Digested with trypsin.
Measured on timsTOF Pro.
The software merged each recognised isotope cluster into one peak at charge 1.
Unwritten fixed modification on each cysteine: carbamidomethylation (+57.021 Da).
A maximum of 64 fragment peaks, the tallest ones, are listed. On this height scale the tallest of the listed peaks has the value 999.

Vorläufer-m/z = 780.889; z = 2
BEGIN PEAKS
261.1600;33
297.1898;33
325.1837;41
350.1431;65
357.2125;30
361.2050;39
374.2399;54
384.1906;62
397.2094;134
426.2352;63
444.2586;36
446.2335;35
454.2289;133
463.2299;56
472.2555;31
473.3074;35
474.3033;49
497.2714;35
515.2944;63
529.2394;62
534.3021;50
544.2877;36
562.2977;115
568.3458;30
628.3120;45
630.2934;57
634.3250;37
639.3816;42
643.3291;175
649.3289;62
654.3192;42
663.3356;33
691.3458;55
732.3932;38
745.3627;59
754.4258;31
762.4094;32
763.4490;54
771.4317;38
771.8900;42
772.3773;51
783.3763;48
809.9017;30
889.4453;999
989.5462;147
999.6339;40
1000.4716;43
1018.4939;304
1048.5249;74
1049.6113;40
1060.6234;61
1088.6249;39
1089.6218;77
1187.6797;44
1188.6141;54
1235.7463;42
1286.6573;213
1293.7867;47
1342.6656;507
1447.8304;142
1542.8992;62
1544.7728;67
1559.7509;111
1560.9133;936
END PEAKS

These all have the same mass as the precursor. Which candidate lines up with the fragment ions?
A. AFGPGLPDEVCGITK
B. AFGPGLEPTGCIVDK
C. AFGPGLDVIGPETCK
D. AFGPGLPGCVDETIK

The peptide is AFGPGLEPTGCIVDK (B). The b and y ions that match come to 5 for A, 9 for B, 5 for C and 5 for D.

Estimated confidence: very strong, 99%
Fragment assignments: 361.2050 y3+ | 634.3250 y5+ | 691.3458 y6+ | 889.4453 y8+ | 1018.4939 y9+ | 1188.6141 y11+ | 643.3291 y12++ | 1342.6656 y13+ | 745.3627 y14++ | 1000.4716 y9-H2O+ | 663.3356 y13-NH3++ | 654.3192 b7-H2O+ | 771.8900 parent-H2O++ | 772.3773 parent-NH3++ | 397.2094 internal PGLE | 628.3120 internal PTGCIV